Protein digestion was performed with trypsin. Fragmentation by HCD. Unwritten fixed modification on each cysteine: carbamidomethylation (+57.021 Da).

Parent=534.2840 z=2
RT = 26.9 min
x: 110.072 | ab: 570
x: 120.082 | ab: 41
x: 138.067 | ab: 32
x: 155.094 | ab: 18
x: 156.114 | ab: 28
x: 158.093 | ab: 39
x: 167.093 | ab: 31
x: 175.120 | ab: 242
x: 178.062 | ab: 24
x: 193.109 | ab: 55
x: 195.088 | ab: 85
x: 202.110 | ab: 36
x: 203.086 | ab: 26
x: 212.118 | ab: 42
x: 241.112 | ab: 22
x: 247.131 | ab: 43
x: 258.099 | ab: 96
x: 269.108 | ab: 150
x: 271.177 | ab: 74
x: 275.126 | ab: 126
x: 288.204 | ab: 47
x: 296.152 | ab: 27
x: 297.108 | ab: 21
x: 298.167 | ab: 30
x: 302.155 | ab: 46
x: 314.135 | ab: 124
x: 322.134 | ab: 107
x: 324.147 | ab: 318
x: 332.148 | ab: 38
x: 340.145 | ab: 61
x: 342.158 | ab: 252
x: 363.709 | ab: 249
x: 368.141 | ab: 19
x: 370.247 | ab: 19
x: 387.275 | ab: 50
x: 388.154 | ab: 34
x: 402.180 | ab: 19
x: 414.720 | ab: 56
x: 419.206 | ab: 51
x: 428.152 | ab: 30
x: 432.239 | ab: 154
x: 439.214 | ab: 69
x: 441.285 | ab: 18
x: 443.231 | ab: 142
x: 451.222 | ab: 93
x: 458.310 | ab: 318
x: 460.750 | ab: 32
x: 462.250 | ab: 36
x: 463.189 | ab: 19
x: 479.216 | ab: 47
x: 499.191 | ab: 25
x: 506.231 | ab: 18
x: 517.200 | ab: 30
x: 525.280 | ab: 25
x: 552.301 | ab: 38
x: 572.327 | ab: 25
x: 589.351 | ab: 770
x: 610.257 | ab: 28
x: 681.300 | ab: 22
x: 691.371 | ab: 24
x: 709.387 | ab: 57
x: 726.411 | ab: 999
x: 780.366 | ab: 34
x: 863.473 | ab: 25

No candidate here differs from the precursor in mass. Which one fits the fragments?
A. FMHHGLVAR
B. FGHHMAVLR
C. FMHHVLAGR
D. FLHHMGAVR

B

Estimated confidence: confident
Assigned peaks: y(1) = 175.120, y(2) = 288.204, y(3) = 387.275, y(4) = 458.310, y(5) = 589.351, y(6) = 726.411, y(6)²⁺ = 363.709, y(7) = 863.473, y(7)²⁺ = 432.239, y(8)²⁺ = 460.750, b(3) = 342.158, b(4) = 479.216, b(5) = 610.257, b(6) = 681.300, b(7) = 780.366, y(1)-NH3 = 158.093, y(2)-NH3 = 271.177, y(3)-NH3 = 370.247, y(4)-NH3 = 441.285, y(5)-NH3 = 572.327, y(6)-NH3 = 709.387, b(3)-H2O = 324.147, b(6)-H2O²⁺ = 332.148, a(4) = 451.222, prec-H2O²⁺ = 525.280, internal-GH-CO = 167.093, internal-GH = 195.088, internal-MA = 203.086, internal-HM-CO = 241.112, internal-HH-CO = 247.131, internal-HM = 269.108, internal-HH = 275.126, internal-MAV = 302.155, internal-HMA = 340.145, internal-HMAV = 439.214, internal-GHHM = 463.189, imm(H) = 110.072, imm(F) = 120.082